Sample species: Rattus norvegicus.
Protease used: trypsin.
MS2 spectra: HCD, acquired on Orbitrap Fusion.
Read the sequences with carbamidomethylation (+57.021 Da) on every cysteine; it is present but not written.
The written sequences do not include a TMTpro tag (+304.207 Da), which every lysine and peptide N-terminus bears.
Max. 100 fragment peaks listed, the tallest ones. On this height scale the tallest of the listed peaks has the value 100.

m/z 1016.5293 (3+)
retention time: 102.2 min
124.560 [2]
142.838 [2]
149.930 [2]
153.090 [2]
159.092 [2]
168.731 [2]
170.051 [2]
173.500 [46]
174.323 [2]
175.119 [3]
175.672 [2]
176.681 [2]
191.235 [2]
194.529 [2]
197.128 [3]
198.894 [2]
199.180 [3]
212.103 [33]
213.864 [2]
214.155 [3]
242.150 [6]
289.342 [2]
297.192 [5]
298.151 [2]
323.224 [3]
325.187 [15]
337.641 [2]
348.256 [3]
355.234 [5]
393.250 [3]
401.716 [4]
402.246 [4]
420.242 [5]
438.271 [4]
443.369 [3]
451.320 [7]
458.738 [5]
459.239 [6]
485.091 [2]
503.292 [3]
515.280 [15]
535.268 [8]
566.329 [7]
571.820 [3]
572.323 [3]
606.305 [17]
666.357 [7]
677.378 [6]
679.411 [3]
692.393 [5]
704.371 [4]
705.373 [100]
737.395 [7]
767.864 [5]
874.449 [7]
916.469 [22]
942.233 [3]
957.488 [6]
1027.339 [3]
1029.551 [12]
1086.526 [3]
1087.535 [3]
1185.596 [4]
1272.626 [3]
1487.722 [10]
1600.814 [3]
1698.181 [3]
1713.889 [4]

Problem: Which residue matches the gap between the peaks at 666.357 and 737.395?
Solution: gap=71.038; residue=alanine (A); residue mass=71.037

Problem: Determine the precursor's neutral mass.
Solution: By the relation M = (m/z − 1.00728) × 3, M is 3046.566 Da.

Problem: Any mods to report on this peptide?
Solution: Yes, it carries oxidation on M17.

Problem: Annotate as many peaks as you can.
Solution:
705.373	b4
212.103	internal PN
916.469	b6
606.305	b3
325.187	internal PNL
1029.551	b7
1487.722	y13-64
535.268	b2
666.357	y5
874.449	y7
566.329	internal PNLIQ
737.395	y6
677.378	a4
957.488	y8-64
242.150	internal IQ
355.234	internal LIQ
420.242	b1
402.246	y3
438.271	internal PNLI
1185.596	y10-64
1713.889	y15-64
1087.535	y9-64+i
679.411	internal PNLIQL
1600.814	y14-64
214.155	internal IQ-28
197.128	internal VP
175.119	y1
1272.626	y11-64
503.292	y4
1086.526	y9-64

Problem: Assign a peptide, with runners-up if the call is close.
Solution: DDAVPNLIQLITNSVEM[+15.9949]HAYTVQR
Match confidence: 99%
Other contenders: -

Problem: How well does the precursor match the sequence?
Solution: The theoretical m/z is 1016.5312, which gives an error of -1.9 ppm.

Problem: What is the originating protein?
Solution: AP-1 complex subunit gamma (Ap1g1, A0A8I5Y697), residues 463 to 486.

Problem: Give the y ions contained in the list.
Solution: y1, y3, y4, y5, y6 and y7.